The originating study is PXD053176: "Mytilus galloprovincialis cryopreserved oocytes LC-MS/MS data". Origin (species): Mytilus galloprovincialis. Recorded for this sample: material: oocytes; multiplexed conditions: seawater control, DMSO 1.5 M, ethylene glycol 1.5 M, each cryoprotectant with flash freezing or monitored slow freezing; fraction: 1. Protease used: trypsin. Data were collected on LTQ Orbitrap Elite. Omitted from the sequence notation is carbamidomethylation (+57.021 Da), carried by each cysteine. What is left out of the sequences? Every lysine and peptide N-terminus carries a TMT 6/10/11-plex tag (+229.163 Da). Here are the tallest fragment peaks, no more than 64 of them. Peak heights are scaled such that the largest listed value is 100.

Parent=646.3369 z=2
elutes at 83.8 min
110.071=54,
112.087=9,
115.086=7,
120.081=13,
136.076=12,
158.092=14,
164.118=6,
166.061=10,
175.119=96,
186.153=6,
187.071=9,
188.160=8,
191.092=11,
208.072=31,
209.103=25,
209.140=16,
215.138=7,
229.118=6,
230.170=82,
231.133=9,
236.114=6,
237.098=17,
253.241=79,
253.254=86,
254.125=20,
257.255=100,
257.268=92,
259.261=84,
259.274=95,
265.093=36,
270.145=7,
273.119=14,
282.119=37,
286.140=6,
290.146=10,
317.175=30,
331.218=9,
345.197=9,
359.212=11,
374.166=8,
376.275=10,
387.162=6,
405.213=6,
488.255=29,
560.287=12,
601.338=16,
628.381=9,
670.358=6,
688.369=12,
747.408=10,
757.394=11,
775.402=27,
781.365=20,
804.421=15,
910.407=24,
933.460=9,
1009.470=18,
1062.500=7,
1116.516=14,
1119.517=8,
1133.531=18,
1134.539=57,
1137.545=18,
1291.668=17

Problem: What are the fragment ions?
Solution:
175.119,y1
290.146,y2
804.421,y7
933.460,y8
359.212,b1
488.255,b2
601.338,b3
688.369,b4
775.402,b5
158.092,y1-NH3
273.119,y2-NH3
387.162,y3-NH3
670.358,b4-H2O
757.394,b5-H2O
331.218,a1
747.408,a5
1291.668,p
112.087,imm R-NH3
230.170,cleaved tag

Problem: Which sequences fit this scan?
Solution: EELSSLNDR
Conf.: 99%
Close rivals: none

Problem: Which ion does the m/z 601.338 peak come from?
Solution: The peak at m/z 601.338 belongs to b3, i.e. the first 3 residues (EEL), charge 1+.